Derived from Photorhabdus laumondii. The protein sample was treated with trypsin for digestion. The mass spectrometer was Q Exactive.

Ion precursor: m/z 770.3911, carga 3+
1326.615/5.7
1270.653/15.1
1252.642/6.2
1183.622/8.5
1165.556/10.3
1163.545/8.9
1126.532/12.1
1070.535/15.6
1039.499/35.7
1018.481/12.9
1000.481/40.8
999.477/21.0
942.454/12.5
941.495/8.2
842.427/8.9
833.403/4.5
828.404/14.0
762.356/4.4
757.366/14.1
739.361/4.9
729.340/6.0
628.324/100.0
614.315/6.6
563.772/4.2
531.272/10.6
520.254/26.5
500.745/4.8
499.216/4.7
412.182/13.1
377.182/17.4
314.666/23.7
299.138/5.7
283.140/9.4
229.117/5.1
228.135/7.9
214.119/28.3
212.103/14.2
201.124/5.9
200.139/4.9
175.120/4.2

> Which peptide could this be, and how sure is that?
1. AKEEGVDLVEISPNAEPPVC[+57.0215]R: 0.99

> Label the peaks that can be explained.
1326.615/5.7 [none]
1270.653/15.1 [b12]
1252.642/6.2 [b12-H2O]
1183.622/8.5 [b11]
1165.556/10.3 [none]
1163.545/8.9 [none]
1126.532/12.1 [y10]
1070.535/15.6 [b10]
1039.499/35.7 [y9]
1018.481/12.9 [none]
1000.481/40.8 [none]
999.477/21.0 [none]
942.454/12.5 [y8]
941.495/8.2 [b9]
842.427/8.9 [b8]
833.403/4.5 [none]
828.404/14.0 [y7]
762.356/4.4 [none]
757.366/14.1 [y6]
739.361/4.9 [y6-H2O]
729.340/6.0 [b7]
628.324/100.0 [y5]
614.315/6.6 [b6]
563.772/4.2 [y10++]
531.272/10.6 [y4]
520.254/26.5 [y9++]
500.745/4.8 [none]
499.216/4.7 [none]
412.182/13.1 [internal PNAE]
377.182/17.4 [none]
314.666/23.7 [y5++]
299.138/5.7 [internal SPN]
283.140/9.4 [internal PNA]
229.117/5.1 [internal DL]
228.135/7.9 [none]
214.119/28.3 [none]
212.103/14.2 [internal PN]
201.124/5.9 [internal IS]
200.139/4.9 [b2]
175.120/4.2 [y1]

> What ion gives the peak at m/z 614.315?
m/z 614.315 corresponds to b6, i.e. the first 6 residues (AKEEGV), charge 1+.

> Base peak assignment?
The m/z 628.324 peak is y5, meaning the last 5 residues (PPVCR), charge 1+.

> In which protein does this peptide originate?
Translation initiation factor IF-3 (infC, A0A6L9JIN9), residues 46 to 66.

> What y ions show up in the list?
y1, y4, y5, y6, y7, y8, y9 and y10.